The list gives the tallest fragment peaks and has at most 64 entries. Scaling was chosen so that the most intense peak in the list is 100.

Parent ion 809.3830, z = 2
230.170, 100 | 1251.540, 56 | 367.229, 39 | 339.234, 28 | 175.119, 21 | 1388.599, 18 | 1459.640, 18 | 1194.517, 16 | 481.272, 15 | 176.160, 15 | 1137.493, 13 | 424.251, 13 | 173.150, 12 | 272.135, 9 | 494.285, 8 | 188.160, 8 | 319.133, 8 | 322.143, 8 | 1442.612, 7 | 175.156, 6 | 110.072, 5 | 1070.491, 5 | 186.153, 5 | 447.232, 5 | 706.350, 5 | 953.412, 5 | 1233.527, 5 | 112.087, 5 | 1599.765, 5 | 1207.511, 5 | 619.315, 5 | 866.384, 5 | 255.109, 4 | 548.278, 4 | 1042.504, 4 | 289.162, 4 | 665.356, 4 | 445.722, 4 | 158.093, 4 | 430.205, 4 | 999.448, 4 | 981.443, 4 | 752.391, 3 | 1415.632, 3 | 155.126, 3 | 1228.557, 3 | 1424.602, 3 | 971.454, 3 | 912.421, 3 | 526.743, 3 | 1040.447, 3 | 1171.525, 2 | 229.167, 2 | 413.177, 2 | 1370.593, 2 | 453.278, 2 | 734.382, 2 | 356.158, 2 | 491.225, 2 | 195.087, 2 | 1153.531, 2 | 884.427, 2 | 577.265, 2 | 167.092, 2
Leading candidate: [TMT6plex]-HGGPSSC[Carbamidomethyl]SATGTNR
Assignment confidence: 0.99
Molecular formula: C60[13C]4H105N22[15N]O24S
Calculated mass: 1616.7528 Da
Mass error: -0.8 ppm
Share of listed intensity explained: 72%
Bond coverage: 13 of 13
Stretches of unproven order: none
Labelled peaks: 230.17 whole tag, 1251.54 y13, 367.23 b1, 339.23 a1, 175.12 y1, 1194.52 y12, 481.27 b3, 1137.49 y11, 424.25 b2, 272.14 y2-NH3, 110.07 Imm-H, 1070.49 b9, 447.23 y4, 706.35 y7, 953.41 y9, 1233.53 y13-H2O, 112.09 Imm-R-NH3, 619.32 y6, 866.38 y8, 548.28 y5, 289.16 y2, 665.36 b5, 158.09 y1-NH3, 430.21 y4-NH3, 999.45 b8, 981.44 b8-H2O, 752.39 b6, 1228.56 b11, 971.45 a8, 912.42 b7, 526.74 b9-H2O++, 1040.45 y10, 1171.53 b10, 453.28 a3, 734.38 b6-H2O, 491.23 b8-H2O++, 1153.53 b10-H2O, 884.43 a7, 577.27 b10-H2O++

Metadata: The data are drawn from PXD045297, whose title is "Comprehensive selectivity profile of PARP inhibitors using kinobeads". Sample: Homo sapiens. Conditions of this sample: material: lysate mix of HEK293, K-562, HepG2 cells and placenta; method: kinobeads pull-down, TMT labelled. Proteolytic enzyme: trypsin.